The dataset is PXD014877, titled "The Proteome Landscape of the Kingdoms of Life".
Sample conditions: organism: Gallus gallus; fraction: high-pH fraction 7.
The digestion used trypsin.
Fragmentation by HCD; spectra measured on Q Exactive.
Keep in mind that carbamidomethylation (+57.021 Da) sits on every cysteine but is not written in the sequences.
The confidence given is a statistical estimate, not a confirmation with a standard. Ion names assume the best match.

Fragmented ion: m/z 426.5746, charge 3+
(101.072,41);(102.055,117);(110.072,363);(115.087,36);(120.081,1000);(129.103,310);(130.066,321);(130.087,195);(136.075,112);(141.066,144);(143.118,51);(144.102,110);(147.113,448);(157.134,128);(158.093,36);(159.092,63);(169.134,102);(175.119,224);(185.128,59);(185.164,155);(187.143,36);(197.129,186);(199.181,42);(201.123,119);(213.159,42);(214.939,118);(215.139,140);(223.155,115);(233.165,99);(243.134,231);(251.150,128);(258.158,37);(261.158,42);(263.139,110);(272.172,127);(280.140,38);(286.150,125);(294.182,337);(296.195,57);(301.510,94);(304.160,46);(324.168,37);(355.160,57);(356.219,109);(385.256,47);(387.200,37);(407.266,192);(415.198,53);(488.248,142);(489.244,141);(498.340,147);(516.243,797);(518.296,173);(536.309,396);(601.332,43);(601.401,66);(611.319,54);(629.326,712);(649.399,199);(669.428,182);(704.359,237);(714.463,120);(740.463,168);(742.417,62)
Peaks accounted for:
y_1	147.113
y_2	294.182
y_3	407.266
y_4	536.309
y_5	649.399
b_2	258.158
b_3	387.200
b_4	516.243
b_5	629.326
b_6	742.417
y_1-H2O	129.103
y_1-NH3	130.087
y_4-H2O	518.296
b_5-H2O	611.319
a_4	488.248
a_5	601.332
internal-EL-CO	215.139
internal-LF-CO	233.165
internal-EL	243.134
internal-LF	261.158
internal-RE	286.150
internal-ELL	356.219
internal-REE	415.198
Imm-E	102.055
Imm-F	120.081
Best candidate: TREELLELFK (prob. 99%)
Matched intensity: 58%
Bonds covered: 8 of 9
Protein match: Probable threonine--tRNA ligase, cytoplasmic (TARS2, A0A8V1AKI4)
Species: Gallus gallus
Precursor neutral mass: 1276.702 Da
Order not shown by the fragments: T1-R2